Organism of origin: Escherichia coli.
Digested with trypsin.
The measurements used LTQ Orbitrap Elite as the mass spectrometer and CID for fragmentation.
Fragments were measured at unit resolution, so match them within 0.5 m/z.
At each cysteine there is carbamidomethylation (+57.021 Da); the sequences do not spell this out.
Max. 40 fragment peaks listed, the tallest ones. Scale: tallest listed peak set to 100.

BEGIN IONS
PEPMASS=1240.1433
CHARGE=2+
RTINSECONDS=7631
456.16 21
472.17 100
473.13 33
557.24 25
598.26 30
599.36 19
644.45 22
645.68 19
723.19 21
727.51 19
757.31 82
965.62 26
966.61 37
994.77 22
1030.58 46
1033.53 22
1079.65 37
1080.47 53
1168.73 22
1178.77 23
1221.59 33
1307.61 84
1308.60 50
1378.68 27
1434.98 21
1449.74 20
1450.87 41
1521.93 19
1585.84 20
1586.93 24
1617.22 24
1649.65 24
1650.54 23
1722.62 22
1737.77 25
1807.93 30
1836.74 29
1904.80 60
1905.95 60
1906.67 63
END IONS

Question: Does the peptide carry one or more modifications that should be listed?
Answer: No, none to report.

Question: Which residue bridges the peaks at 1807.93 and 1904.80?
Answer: Spacing 96.87 -> proline (P), residue mass 97.05.

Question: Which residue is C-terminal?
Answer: Arginine, written R.

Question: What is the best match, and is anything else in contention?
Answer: STWVTPSAEAAAEVNAHLTAPLSR
Est. probability: 99%
Not ruled out: none

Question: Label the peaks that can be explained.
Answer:
472.17 y4
644.45 y6
757.31 y7
965.62 y9
1079.65 y10
1178.77 y11
1307.61 y12
1378.68 y13
1449.74 y14
1649.65 y16
1807.93 y18
1904.80 y19
1030.58 b10
1585.84 b16
1722.62 b17
456.16 b4-H2O
557.24 b5-H2O
473.13 y4 M+1
1308.60 y12 M+1
1586.93 b16 M+1
1650.54 y16 M+1
1905.95 y19 M+1

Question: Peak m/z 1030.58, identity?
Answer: At m/z 1030.58 the ion is b10, which denotes the first 10 residues (STWVTPSAEA), charge 1+.

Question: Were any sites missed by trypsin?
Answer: No missed sites.

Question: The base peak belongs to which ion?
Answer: Ion y4 is the peak at m/z 472.17: the last 4 residues (PLSR), charge 1+.